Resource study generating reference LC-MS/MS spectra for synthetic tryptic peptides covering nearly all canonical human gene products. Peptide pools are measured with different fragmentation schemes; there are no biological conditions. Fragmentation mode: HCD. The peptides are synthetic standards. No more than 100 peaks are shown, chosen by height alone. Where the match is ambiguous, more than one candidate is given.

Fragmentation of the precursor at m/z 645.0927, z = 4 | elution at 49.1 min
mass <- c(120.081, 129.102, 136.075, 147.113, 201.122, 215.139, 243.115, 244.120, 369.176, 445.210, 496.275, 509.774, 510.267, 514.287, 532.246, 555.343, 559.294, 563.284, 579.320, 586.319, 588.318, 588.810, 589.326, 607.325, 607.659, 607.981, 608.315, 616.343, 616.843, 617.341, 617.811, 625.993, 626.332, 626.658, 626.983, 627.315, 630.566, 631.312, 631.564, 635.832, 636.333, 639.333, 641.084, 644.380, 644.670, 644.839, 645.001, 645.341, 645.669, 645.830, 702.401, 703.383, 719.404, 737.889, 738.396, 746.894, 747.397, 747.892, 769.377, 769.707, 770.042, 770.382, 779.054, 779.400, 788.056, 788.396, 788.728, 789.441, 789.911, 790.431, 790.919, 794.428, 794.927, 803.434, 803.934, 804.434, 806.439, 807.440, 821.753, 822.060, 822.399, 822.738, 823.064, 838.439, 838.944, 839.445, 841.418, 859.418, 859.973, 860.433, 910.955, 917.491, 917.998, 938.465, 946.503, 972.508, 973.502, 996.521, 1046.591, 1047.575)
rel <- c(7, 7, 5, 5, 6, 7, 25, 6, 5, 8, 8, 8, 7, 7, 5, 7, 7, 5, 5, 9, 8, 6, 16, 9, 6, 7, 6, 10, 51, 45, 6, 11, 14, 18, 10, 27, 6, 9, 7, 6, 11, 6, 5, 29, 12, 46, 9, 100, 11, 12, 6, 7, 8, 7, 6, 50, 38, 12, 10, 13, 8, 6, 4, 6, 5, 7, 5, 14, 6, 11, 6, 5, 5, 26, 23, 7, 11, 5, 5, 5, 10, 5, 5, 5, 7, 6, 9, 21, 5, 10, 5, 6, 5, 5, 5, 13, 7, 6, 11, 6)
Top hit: KESLQTGDLLSTFHTISPSFQLK, 0.99
Modified residues: none | Bond coverage: 11 of 22 | Neutral mass: 2576.342 Da
Ions assigned:
  746.89 y_13++
  747.40 y_13++ isotope
  803.43 y_14++
  803.93 y_14++ isotope
  859.42 b_8
  972.51 b_9
  747.89 y_13++ 2nd isotope
  806.44 y_7
  586.32 b_5
  841.42 b_8-H2O
  719.40 y_6
  737.89 y_13-H2O++
  120.08 imm F
  129.10 y_1-H2O
  804.43 y_14++ 2nd isotope
  703.38 y_12++
  779.40 b_14++
  996.52 y_18++
  917.49 y_16++
  738.40 y_13-H2O++ isotope
  859.97 y_15++
  794.93 y_14-H2O++ isotope
  918.00 y_16++ isotope
  794.43 y_14-H2O++
  579.32 y_10++
  147.11 y_1
  807.44 y_7 isotope